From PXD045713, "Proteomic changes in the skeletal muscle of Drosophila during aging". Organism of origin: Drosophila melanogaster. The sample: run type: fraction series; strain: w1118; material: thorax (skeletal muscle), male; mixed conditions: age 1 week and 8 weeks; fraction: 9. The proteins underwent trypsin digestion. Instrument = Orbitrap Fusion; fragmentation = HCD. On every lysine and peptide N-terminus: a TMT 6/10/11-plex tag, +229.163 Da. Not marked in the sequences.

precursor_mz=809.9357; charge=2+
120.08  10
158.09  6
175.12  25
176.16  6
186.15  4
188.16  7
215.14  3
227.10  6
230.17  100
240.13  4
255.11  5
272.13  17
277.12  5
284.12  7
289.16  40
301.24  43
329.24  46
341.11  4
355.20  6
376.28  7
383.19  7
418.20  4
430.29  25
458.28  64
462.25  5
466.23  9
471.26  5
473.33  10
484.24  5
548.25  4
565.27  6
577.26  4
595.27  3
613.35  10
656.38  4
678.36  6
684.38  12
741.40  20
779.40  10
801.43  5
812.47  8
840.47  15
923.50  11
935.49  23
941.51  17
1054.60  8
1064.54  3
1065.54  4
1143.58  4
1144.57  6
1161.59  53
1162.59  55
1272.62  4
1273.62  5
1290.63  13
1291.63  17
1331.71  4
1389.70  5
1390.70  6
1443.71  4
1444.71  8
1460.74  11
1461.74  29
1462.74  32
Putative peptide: VEPEGVTLFENR - very strong, 99%
Modified residues: only the fixed ones; Chemical formula: C69[13C]4H116N17[15N]O23; Mass error: +0.2 ppm; Intensity explained: 79%; Neutral mass: 1617.857 Da; Order not shown by the fragments: none
Peak annotations:
120.08  10 = F immonium
158.09  6 = y_1-NH3
175.12  25 = y_1
176.16  6 = unassigned
186.15  4 = unassigned
188.16  7 = unassigned
215.14  3 = TL internal
227.10  6 = EP internal
230.17  100 = whole tag
240.13  4 = unassigned
255.11  5 = unassigned
272.13  17 = y_2-NH3
277.12  5 = FE internal
284.12  7 = PEG internal
289.16  40 = y_2
301.24  43 = a_1
329.24  46 = b_1
341.11  4 = unassigned
355.20  6 = unassigned
376.28  7 = unassigned
383.19  7 = PEGV internal
418.20  4 = y_3
430.29  25 = a_2
458.28  64 = b_2
462.25  5 = unassigned
466.23  9 = unassigned
471.26  5 = unassigned
473.33  10 = unassigned
484.24  5 = PEGVT internal
548.25  4 = y_4-NH3
565.27  6 = y_4
577.26  4 = unassigned
595.27  3 = unassigned
613.35  10 = unassigned
656.38  4 = a_4
678.36  6 = y_5
684.38  12 = b_4
741.40  20 = b_5
779.40  10 = y_6
801.43  5 = parent-NH3^2
812.47  8 = a_6
840.47  15 = b_6
923.50  11 = b_7-H2O
935.49  23 = y_8
941.51  17 = b_7
1054.60  8 = b_8
1064.54  3 = y_9
1065.54  4 = y_9 13C
1143.58  4 = y_10-H2O
1144.57  6 = y_10-NH3
1161.59  53 = y_10
1162.59  55 = y_10 13C
1272.62  4 = y_11-H2O
1273.62  5 = y_11-H2O 13C
1290.63  13 = y_11
1291.63  17 = y_11 13C
1331.71  4 = unassigned
1389.70  5 = unassigned
1390.70  6 = unassigned
1443.71  4 = unassigned
1444.71  8 = unassigned
1460.74  11 = unassigned
1461.74  29 = unassigned
1462.74  32 = unassigned